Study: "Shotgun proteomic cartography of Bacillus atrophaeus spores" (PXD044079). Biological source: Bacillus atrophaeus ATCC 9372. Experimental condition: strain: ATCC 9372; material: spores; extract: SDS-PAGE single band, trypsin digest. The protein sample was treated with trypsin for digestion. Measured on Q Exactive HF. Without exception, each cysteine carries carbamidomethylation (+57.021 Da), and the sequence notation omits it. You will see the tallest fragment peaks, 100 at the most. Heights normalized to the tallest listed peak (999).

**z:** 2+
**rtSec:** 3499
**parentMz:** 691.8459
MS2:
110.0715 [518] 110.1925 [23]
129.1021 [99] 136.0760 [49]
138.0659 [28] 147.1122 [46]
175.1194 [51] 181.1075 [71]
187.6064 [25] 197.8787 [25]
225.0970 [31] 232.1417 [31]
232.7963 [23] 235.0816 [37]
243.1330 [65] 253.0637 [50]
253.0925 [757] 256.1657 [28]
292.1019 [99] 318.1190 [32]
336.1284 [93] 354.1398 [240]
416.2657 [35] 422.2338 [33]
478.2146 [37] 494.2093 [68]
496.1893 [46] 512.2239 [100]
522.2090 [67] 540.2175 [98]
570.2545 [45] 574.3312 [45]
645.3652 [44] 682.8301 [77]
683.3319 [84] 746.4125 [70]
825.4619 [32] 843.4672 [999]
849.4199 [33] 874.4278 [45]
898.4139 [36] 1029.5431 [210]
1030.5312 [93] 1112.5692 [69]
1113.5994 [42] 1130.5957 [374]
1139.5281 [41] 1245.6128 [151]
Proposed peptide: HDTWPTASAAIGR
Est. probability: 99%
Other candidates: none close
Modified residues: none
Monoisotopic mass: 1381.6739 Da
Bonds covered: 10 of 12
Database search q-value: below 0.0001
Species: Bacillus atrophaeus
Residues whose order the peaks leave open: S8-A9, A10-I11
Labelled peaks: 110.07 imm. H | 175.12 y1 | 225.10 a2 | 232.14 y2 | 235.08 b2-H2O | 253.09 b2 | 256.17 internal-AAI | 336.13 b3-H2O | 354.14 b3 | 416.27 y4 | 422.23 y9(2+) | 512.22 a4 | 522.21 b4-H2O | 540.22 b4 | 574.33 y6 | 645.37 y7 | 682.83 p-H2O(2+) | 683.33 p-NH3(2+) | 746.41 y8 | 825.46 y9-H2O | 843.47 y9 | 1029.54 y10 | 1112.57 y11-H2O | 1130.60 y11 | 1245.61 y12